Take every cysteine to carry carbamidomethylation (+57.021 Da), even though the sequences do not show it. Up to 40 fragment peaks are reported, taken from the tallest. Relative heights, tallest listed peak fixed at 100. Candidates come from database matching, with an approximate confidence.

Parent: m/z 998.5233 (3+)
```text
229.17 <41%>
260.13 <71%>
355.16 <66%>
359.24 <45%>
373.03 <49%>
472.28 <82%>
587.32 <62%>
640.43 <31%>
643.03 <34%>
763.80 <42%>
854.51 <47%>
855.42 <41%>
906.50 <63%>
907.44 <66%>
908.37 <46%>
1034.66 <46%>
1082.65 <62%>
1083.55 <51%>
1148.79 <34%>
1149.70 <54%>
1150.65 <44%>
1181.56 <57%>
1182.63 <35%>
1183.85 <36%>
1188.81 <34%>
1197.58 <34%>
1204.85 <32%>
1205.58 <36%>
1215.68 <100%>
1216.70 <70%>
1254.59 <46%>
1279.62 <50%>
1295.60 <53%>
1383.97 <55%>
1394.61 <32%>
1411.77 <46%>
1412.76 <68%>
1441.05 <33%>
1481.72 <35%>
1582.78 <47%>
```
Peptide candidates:
  IDGSLVIRPYTPVTSDEDQ[+0.9840]GYVDLVIK	favoured
  IDGSLVIRPYTPVTSDEDQGYVDLVIK at M+1	outside chance
Identified fragments for the leading candidate:
260.13	y2
359.24	y3
472.28	y4
587.32	y5
906.50	y8
1279.62	y11
640.43	y11^2
1394.61	y12
1481.72	y13
1582.78	y14
1148.79	y20^2
1205.58	y21^2
1254.59	y22^2
1441.05	y26^2
229.17	b2
373.03	b4
854.51	b8
1215.68	b11
1411.77	b13
355.16	b4-H2O
1216.70	b11 iso1

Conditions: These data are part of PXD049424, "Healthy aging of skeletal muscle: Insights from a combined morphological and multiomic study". Organism(s): Homo sapiens. Experimental condition: material: skeletal muscle biopsy; clinical group: healthy (no neuromuscular disorder); extract: whole tissue protein lysate, tryptic digest. Proteolysis: trypsin. Instrument: Orbitrap Fusion Lumos; fragmentation: HCD. Fragments were measured at unit resolution, so match them within 0.5 m/z.